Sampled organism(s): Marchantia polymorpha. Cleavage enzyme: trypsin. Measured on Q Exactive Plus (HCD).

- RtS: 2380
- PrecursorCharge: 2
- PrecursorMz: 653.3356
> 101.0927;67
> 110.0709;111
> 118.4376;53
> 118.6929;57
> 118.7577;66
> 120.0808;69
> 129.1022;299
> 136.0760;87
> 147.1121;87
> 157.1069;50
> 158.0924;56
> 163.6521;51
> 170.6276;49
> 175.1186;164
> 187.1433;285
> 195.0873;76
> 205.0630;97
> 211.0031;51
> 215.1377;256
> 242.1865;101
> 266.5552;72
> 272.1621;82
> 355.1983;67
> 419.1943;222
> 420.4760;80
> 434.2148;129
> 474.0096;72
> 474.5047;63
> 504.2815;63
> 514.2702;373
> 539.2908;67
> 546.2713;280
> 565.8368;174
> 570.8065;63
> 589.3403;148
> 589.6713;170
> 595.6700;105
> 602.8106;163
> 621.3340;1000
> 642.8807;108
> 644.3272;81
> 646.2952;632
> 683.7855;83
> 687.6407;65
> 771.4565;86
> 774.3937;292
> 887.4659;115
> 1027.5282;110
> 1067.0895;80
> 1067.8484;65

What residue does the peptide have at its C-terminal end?
Arginine, R.

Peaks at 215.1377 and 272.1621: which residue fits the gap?
They sit 57.0244 apart, and that matches glycine (G) (residue mass 57.0215).

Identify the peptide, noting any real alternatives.
TLGM(+15.99)IKPDC(+57.02)VR
Confidence: high

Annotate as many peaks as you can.
mz,ion
621.33,prec-CH4SO++
646.30,y5
514.27,b5-H2O
774.39,y6
187.14,a2
546.27,y9++
215.14,b2
419.19,b4
175.12,y1
602.81,y10++
434.21,y3
887.47,y7
1027.53,y9-CH4SO
242.19,int. IK
205.06,int. GM(+15.99)
272.16,b3
644.33,prec-H2O++
355.20,b4-CH4SO
158.09,y1-NH3
157.11,y1-H2O

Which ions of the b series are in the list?
b2, b3 and b4.

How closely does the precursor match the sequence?
With a calculated m/z of 653.3363, the error comes to -1.1 ppm.

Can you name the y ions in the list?
y1, y3, y5, y6, y7, y9 and y10.

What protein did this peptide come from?
Nucleoside diphosphate kinase (Mp_3g24660, A0AAF6B4F0), residues 26 to 36.